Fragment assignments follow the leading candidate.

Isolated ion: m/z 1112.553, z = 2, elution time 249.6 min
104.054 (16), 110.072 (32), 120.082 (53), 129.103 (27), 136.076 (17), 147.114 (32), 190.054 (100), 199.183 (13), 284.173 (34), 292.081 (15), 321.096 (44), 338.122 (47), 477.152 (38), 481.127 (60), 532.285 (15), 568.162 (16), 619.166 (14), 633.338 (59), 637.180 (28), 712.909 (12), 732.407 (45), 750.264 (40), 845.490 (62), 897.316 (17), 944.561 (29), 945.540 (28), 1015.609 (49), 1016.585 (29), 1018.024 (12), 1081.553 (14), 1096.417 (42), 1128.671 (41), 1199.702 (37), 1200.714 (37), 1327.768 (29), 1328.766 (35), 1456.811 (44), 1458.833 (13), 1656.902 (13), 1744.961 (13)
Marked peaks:
m/z 147.114: y1
m/z 284.173: y2
m/z 532.285: y4
m/z 633.338: y5
m/z 732.407: y6
m/z 845.490: y7
m/z 944.561: y8
m/z 1015.609: y9
m/z 1128.671: y10
m/z 1199.702: y11
m/z 1327.768: y12
m/z 1456.811: y13
m/z 1018.024: y18^2
m/z 190.054: b1
m/z 321.096: b2
m/z 481.127: b3
m/z 568.162: b4
m/z 897.316: b7
m/z 1096.417: b9
m/z 129.103: y1-18
m/z 637.180: b5-18
m/z 750.264: b6-18
m/z 292.081: MC[+57.0215] internal
m/z 104.054: immonium M
m/z 110.072: immonium H
m/z 120.082: immonium F
m/z 1200.714: y11 iso1
m/z 1328.766: y12 iso1
Possible peptides:
1. [+42.0106]-M[+15.9949]MC[+57.0215]SSLEQALAVLVTTFHK - near certain
Mods: acetylation on the N-terminus, oxidation on M1 and carbamidomethylation on C3
Calculated monoisotopic mass: 2223.0738 Da
Taxon: Homo sapiens
Order not fixed by the main ion series: S5-L6, T16-F17

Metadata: Sample from Homo sapiens. Sample details: material: cell line; clinical group: cervical cancer; strain: ME180. Protease used: trypsin. The fragmentation method was HCD.